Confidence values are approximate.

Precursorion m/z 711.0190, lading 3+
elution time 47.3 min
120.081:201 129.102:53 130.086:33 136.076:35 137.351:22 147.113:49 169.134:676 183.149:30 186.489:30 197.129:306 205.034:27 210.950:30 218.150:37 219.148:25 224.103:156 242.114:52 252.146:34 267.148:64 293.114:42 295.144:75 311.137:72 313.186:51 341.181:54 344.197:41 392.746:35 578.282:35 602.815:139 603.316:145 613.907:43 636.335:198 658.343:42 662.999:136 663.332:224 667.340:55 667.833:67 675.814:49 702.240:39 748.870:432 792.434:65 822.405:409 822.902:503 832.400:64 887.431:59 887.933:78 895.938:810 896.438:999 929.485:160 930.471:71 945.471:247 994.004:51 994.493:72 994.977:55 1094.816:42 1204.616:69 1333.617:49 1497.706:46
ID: GSPVFFYEFQHRPSSFAK
Confidence in the match: 0.99
Modifications: none; Molecular formula: C102H139N25O26; Theoretical neutral mass: 2130.0323 Da; Error: +1.3 ppm; Explained intensity: 89%; Bonds covered: 12 of 17; Precursor neutral mass: 2130.035 Da
Peak identities: immonium F (120.081) | y1-H2O (129.102) | y1-NH3 (130.086) | immonium Y (136.076) | y1 (147.113) | internal-PV-CO (169.134) | internal-PV (197.129) | y2 (218.150) | b3-H2O (224.103) | b3 (242.114) | internal-FF-CO (267.148) | internal-YE (293.114) | internal-FF (295.144) | internal-FY (311.137) | a4 (313.186) | b4 (341.181) | internal-PVF (344.197) | y10²⁺ (602.815) | y10²⁺+i (603.316) | y6 (636.335) | y11-H2O²⁺ (658.343) | y16³⁺ (662.999) | y16³⁺+i (663.332) | y11²⁺ (667.340) | y12²⁺ (748.870) | y7 (792.434) | y13²⁺ (822.405) | y13²⁺+i (822.902) | y14-NH3²⁺ (887.431) | y14-NH3²⁺+i (887.933) | y14²⁺ (895.938) | y14²⁺+i (896.438) | y8 (929.485) | y15²⁺ (945.471) | y16²⁺ (994.004) | y10 (1204.616)

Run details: The sample was obtained from Homo sapiens. Spectra were acquired by HCD fragmentation.